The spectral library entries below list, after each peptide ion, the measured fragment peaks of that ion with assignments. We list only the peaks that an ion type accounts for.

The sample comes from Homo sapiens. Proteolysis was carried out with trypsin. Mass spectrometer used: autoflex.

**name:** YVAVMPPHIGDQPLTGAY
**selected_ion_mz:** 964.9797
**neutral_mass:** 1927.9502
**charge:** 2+
m/e,RelativeIntensity,annotation
263.135,0.164,b2
334.170,0.279,b3
405.248,0.220,a4
411.183,0.145,y4
433.239,0.497,b4
564.285,1.000,b5
621.318,0.196,y6
703.343,0.151,b13++
748.864,0.223,y14++
759.904,0.206,b14++
810.432,0.206,b15++
865.937,0.174,b17-NH3++
874.437,0.259,b17++
1153.576,0.152,y11-H2O
1171.570,0.193,y11
1268.630,0.200,y12
1365.693,0.369,y13
//
Match probability: 99%

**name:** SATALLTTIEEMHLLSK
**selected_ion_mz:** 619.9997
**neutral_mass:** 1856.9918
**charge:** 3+
m/e,RelativeIntensity,annotation
215.138,0.181,LT internal
260.119,0.130,b3
298.210,0.087,ALL internal
299.184,0.073,y5++
313.151,0.247,b4-H2O
316.185,0.087,LTT internal
331.160,0.125,b4
347.225,0.096,y3
426.235,0.352,b5-H2O
444.246,0.090,b5
460.312,0.098,y4
473.220,0.074,TIEE internal
493.747,0.189,y8++
550.297,0.344,y9++
557.323,0.073,b6
597.374,0.283,y5
600.817,0.447,y10++
613.999,0.612,precursor-H2O+++
642.335,0.304,y11-H2O++
651.343,1.000,y11++
690.847,0.069,b13-H2O++
698.873,0.313,y12-H2O++
707.882,0.995,y12++
728.407,0.454,y6
764.423,0.870,y13++
791.439,0.126,y14-NH3++
799.943,0.409,y14++
841.447,0.094,y15-H2O++
850.467,0.377,y15++
857.452,0.580,y7
968.491,0.385,y8-H2O
986.494,0.708,y8
1099.572,0.324,y9
1100.581,0.376,y9 13C
1200.634,0.234,y10
1301.667,0.108,y11
//
Match probability: 99%

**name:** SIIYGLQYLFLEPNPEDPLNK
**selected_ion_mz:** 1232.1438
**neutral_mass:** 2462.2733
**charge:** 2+
m/e,RelativeIntensity,annotation
201.123,0.070,b2
462.230,0.056,YGLQ internal
471.288,0.228,y4
477.264,0.051,b4
534.287,0.074,b5
586.323,0.066,y5
619.383,0.106,a6
647.376,0.085,b6
794.414,0.065,y7-H2O
812.408,0.307,y7
908.951,0.052,y15++
920.483,0.078,b8-H2O
926.452,0.069,y8
938.496,0.056,b8
1023.506,1.000,y9
1051.578,0.323,b9
1075.558,0.060,y18++
1135.524,0.133,y10-NH3
1152.548,0.055,y10
1180.632,0.044,b10-H2O
1198.645,0.205,b10
1248.629,0.041,y11-NH3
1265.640,0.044,y11
1440.779,0.041,b12
//
Match probability: 99%

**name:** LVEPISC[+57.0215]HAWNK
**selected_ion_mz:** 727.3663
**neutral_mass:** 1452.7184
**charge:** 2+
m/e,RelativeIntensity,annotation
213.157,0.206,b2
342.199,0.172,b3
447.230,0.239,y3
456.161,0.064,SC[+57.0215]HA internal
508.250,0.064,y8++
556.766,1.000,y9++
612.280,0.448,y10-H2O++
612.782,0.580,y10-NH3++
621.288,0.363,y10++
638.304,0.089,y5-NH3
639.380,0.074,b6
718.368,0.084,precursor-H2O++
815.363,0.089,y6
902.391,0.562,y7
1015.467,0.074,y8
1095.513,0.173,y9-NH3
1112.531,0.771,y9
1223.565,0.108,y10-H2O
1241.574,0.184,y10
//
Match probability: 99%